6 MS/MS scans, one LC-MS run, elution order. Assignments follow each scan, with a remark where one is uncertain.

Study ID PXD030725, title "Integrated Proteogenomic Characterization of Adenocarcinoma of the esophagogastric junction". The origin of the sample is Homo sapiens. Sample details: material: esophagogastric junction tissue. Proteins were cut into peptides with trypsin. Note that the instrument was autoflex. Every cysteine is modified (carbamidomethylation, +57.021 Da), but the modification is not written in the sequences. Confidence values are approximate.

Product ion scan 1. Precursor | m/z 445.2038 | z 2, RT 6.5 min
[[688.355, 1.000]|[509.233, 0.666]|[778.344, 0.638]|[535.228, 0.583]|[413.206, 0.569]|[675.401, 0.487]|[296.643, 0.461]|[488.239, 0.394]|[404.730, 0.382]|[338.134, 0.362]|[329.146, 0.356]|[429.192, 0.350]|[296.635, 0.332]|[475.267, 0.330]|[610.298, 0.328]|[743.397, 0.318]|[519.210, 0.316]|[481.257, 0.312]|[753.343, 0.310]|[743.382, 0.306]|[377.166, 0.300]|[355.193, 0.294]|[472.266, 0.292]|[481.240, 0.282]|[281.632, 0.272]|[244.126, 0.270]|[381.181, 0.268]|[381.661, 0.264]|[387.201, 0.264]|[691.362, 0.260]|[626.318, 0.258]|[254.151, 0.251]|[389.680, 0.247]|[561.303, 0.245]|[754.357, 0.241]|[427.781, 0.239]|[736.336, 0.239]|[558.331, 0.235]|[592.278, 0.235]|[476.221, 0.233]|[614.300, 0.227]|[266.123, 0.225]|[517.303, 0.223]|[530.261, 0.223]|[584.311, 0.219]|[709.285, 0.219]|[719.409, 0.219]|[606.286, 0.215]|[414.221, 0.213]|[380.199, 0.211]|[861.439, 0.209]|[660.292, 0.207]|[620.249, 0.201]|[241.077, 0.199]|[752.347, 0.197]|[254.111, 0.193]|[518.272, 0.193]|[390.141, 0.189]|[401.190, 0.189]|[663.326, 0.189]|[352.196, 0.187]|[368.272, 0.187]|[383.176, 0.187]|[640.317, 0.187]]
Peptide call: HELEM[+15.9949]SK
Reliability: likely
Peak identities:
ion	m/z
a3	352.196
b3	380.199
y3	381.181
parent-CH4SO 2+	413.206
a4	481.240
b4	509.233
y5-NH3	606.286
y6-CH4SO	688.355
y6	752.347

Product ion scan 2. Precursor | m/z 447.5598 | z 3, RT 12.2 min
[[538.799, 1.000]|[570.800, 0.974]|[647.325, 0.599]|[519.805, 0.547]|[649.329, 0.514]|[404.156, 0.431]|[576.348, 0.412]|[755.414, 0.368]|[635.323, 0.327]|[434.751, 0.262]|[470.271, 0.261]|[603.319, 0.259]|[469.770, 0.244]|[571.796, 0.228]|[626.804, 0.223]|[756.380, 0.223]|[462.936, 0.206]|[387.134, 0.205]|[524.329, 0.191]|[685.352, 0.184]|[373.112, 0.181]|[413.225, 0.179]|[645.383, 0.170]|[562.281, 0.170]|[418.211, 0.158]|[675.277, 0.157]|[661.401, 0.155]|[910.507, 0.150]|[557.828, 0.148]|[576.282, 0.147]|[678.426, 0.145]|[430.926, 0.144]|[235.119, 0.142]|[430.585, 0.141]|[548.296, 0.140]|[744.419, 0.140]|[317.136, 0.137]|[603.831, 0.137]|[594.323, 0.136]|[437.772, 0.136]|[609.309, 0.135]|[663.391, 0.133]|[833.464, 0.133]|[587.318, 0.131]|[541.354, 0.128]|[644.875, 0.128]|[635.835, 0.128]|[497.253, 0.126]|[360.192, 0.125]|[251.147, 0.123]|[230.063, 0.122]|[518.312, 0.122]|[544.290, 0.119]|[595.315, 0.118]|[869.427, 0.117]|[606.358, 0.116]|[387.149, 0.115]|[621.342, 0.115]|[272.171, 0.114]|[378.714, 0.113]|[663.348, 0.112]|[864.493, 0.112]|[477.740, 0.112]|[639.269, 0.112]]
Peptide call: AESDIM[+15.9949]HLRPR
Reliability: near certain
Peak identities:
ion	m/z
y2	272.171
y6 2+	413.225
y7-CH4SO 2+	437.772
y7 2+	469.770
y7 2+ iso1	470.271
y4-NH3	524.329
y9-CH4SO 2+	538.799
y4	541.354
y9-NH3 2+	562.281
y9 2+	570.800
y10-CH4SO 2+	603.319
y10-NH3 2+	626.804
y10 2+	635.323
y5-NH3	661.401
y5	678.426

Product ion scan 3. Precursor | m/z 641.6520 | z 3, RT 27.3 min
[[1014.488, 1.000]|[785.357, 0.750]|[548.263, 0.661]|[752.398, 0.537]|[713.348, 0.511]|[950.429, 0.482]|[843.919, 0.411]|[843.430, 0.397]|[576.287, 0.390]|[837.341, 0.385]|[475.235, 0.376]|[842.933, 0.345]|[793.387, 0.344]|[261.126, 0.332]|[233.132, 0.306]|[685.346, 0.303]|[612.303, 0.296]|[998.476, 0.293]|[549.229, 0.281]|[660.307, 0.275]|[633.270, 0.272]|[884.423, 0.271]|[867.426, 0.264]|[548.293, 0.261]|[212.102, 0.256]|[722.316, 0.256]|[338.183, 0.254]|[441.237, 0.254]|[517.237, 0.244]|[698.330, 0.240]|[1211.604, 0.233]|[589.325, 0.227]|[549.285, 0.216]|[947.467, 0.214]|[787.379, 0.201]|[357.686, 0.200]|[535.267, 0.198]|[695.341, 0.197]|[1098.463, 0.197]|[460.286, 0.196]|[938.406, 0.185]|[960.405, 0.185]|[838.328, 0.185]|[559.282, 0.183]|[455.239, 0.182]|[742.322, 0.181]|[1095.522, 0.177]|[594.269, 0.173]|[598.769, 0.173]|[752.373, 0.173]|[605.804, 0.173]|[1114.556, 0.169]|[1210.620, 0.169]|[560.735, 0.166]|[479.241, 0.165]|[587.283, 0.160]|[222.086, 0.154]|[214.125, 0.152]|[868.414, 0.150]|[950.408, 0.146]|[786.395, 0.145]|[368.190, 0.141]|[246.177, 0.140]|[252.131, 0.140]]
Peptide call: THVTHHPVFDYEATLR
Reliability: near certain
Peak identities:
ion	m/z
b3	338.183
y6-NH3 2+	368.190
b8 2+	455.239
y4	460.286
a5	548.293
b5	576.287
y5	589.325
y10 2+	605.804
b6-H2O	695.341
b6	713.348
y6	752.398
y13 2+	793.387
y14 2+	842.933
y14 2+ iso1	843.430
y7	867.426
y8	1014.488
y10	1210.620

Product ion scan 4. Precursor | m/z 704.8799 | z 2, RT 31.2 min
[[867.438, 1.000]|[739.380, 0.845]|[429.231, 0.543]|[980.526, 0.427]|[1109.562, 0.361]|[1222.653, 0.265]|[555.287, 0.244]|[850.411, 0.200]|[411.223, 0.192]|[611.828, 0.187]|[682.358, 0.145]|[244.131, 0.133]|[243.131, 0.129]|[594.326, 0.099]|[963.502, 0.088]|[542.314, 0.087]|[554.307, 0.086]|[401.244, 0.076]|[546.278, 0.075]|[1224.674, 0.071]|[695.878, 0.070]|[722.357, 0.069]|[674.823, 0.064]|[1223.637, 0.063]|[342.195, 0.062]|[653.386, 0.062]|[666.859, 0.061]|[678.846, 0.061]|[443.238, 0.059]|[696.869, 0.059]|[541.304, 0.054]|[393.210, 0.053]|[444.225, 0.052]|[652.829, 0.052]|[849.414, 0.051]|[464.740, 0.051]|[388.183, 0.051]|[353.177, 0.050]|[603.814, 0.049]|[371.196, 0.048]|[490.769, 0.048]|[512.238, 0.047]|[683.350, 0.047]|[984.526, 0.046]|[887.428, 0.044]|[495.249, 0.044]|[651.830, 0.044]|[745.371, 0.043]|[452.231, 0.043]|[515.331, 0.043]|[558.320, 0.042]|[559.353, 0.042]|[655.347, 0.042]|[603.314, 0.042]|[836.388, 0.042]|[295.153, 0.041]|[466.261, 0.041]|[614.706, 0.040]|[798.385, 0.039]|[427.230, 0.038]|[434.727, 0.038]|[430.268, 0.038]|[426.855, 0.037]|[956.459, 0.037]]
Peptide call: SVLEIQGQELHR
Reliability: near certain
Peak identities:
ion	m/z
int(LE)	243.131
y2-NH3	295.153
b4-H2O	411.223
int(IQGQ)	427.230
b4	429.231
y8 2+	490.769
b5	542.314
y9-H2O 2+	546.278
y4	554.307
y9 2+	555.287
y10-NH3 2+	603.314
y10-NH3 2+ iso1	603.814
y10 2+	611.828
y5	682.358
parent-H2O 2+	695.878
y6-NH3	722.357
y6	739.380
y7-H2O	849.414
y7-NH3	850.411
y7	867.438
y8-NH3	963.502
y8	980.526
y9	1109.562
y10	1222.653

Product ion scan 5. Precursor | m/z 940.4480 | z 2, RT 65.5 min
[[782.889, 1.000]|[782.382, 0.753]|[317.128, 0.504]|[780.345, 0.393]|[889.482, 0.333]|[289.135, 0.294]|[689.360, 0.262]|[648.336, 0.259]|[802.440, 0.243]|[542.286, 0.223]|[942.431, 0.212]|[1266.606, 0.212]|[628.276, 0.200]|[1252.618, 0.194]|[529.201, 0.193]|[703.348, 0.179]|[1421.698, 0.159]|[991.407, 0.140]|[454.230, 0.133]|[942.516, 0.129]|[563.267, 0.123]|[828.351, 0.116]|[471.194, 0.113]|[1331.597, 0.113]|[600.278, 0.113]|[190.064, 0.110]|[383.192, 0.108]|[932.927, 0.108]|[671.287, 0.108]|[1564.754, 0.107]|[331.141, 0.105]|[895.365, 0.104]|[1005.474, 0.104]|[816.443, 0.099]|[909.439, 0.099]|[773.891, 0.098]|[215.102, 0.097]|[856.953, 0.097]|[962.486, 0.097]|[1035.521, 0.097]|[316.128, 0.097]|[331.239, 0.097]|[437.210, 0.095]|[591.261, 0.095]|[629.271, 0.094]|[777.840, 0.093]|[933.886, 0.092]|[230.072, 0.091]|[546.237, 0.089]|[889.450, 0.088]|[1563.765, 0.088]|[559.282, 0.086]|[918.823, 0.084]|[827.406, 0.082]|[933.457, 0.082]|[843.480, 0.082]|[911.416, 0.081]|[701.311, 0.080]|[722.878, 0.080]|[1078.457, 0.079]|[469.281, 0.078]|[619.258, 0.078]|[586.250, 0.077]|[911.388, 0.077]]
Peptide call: CGVPDVAEYSLFPNSPK
Reliability: near certain
Peak identities:
ion	m/z
a2	190.064
a3	289.135
b3	317.128
int(PDVA)	383.192
b5	529.201
y5	542.286
a6	600.278
b6	628.276
y6	689.360
y14 2+	782.382
y14 2+ iso1	782.889
y7	802.440
b8	828.351
y8	889.482
b9	991.407
y9-NH3	1035.521
b10	1078.457
y11	1252.618
y14	1563.765

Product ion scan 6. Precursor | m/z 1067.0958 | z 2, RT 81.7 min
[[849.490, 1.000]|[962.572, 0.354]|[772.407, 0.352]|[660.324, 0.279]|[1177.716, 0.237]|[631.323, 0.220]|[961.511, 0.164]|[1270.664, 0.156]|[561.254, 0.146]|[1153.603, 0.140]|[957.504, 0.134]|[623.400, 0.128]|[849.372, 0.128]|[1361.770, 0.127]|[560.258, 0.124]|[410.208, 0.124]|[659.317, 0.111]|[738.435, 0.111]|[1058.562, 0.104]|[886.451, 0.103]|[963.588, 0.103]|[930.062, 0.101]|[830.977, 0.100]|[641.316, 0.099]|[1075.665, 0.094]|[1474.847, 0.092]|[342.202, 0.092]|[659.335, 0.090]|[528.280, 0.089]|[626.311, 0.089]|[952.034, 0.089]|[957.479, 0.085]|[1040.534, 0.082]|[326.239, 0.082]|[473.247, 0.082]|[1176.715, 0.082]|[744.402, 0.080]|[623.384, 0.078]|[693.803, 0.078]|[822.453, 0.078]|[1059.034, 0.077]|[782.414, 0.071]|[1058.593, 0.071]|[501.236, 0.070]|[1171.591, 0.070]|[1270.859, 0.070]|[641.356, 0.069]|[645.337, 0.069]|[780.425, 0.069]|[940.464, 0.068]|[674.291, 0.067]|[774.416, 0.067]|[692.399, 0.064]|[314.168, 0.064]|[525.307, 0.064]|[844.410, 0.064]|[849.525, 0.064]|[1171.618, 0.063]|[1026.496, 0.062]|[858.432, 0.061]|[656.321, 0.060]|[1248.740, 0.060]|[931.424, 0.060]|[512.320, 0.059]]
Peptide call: VLMEWINATLLPEHIVVR
Reliability: near certain
Peak identities:
ion	m/z
b4	473.247
y5	623.400
a5	631.323
b5-H2O	641.316
b5	659.317
b6	772.407
y14-NH3 2+	822.453
y14 2+	830.977
y7	849.490
b7	886.451
b8-NH3	940.464
y16-H2O 2+	952.034
b8	957.479
y8	962.572
b9-H2O	1040.534
parent-NH3 2+	1058.593
y9	1075.665
b10-H2O	1153.603
b10	1171.618
y10	1176.715
y12	1361.770
y13	1474.847